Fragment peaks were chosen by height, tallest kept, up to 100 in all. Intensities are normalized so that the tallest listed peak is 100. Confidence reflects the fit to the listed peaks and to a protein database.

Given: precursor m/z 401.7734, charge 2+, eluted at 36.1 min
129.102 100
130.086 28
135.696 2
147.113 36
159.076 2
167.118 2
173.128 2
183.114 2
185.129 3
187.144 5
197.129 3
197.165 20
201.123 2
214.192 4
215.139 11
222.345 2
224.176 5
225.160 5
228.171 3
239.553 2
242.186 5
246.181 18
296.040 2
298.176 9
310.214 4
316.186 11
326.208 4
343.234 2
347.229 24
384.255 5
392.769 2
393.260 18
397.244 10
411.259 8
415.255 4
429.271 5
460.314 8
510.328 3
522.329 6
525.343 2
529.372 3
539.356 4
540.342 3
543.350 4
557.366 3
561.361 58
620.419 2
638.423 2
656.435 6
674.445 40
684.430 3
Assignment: KITITVK
Estimated probability: 99%
Elemental formula: C37H71N9O10 | Share of listed intensity explained: 85% | Bond coverage: 6 of 6 | Protein: Ubiquilin-4 (LOC113503585, A0A7E5WL69) | Location: 10-16 | Precursor neutral mass: 801.532 Da | Residues the ladder does not order: none
Assigned peaks: 129.102 [y1-H2O], 130.086 [y1-NH3], 147.113 [y1], 173.128 [internal TV-CO], 183.114 [internal TV-H2O], 187.144 [internal IT-CO], 197.129 [internal IT-H2O], 201.123 [internal TV], 214.192 [a2], 215.139 [internal IT], 224.176 [b2-H2O], 225.160 [b2-NH3], 228.171 [y2-H2O], 242.186 [b2], 246.181 [y2], 298.176 [internal TIT-H2O], 316.186 [internal TIT], 326.208 [b3-NH3], 343.234 [b3], 347.229 [y3], 392.769 [parent-H2O²⁺], 393.260 [parent-NH3²⁺], 415.255 [internal TITV], 429.271 [internal ITIT], 460.314 [y4], 529.372 [a5], 539.356 [b5-H2O], 540.342 [b5-NH3], 543.350 [y5-H2O], 557.366 [b5], 561.361 [y5], 638.423 [b6-H2O], 656.435 [b6], 674.445 [y6]

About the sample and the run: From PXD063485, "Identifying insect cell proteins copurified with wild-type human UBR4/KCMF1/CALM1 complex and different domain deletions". Taxon: Trichoplusia ni. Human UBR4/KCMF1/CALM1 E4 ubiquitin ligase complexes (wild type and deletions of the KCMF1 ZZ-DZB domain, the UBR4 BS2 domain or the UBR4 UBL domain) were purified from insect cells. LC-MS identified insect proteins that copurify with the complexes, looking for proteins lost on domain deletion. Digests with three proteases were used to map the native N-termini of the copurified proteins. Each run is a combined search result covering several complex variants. Experimental condition: strain: High Five cells; material: purified recombinant human UBR4/KCMF1/CALM1 complex with copurified insect proteins; extract: HisTrap affinity and size-exclusion purification. The protease here was trypsin. Acquisition details: instrument Orbitrap Exploris 480, fragmentation HCD.